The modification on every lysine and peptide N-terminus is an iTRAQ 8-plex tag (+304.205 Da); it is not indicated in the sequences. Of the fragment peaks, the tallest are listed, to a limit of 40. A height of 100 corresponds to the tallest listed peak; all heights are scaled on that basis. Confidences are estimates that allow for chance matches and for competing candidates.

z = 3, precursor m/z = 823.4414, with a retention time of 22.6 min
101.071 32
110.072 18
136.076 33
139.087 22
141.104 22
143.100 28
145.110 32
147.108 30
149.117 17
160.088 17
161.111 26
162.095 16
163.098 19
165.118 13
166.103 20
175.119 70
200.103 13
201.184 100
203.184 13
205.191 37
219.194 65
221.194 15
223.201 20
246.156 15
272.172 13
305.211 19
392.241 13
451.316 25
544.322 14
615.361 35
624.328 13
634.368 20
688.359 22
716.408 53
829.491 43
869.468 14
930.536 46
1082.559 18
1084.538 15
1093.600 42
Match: TLDREEQAQYTLTAQAVAR (prob. 99%)
Modifications: only the fixed ones
Backbone bonds with an ion: 10 of 18
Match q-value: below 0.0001
Protein match: Cadherin 11, type 2, OB-cadherin (osteoblast) (A0A3Q1ES23)
Observed mass: 2467.302 Da
Stretches of unproven order: T1-D3, R4-A8, Q15-V17
Ions assigned: 101.071 imm(Q), 136.076 imm(Y), 175.119 y1, 246.156 y2, 305.211 whole tag, 544.322 y5, 615.361 y6, 624.328 b8 2+, 634.368 b3, 688.359 b9 2+, 716.408 y7, 829.491 y8, 930.536 y9, 1093.600 y10

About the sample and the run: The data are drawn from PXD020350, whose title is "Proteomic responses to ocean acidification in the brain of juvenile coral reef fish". Taxonomy: Acanthochromis polyacanthus. Recorded for this sample: material: whole brain; time: juvenile, 5 weeks old; extract: protein, tryptic peptides, SCX fractionated; mixed channels: control and elevated CO2 (short-term, long-term, inter-generational) for sensitive and tolerant parental phenotypes. Cleaved with trypsin. These spectra were measured on Q Exactive HF.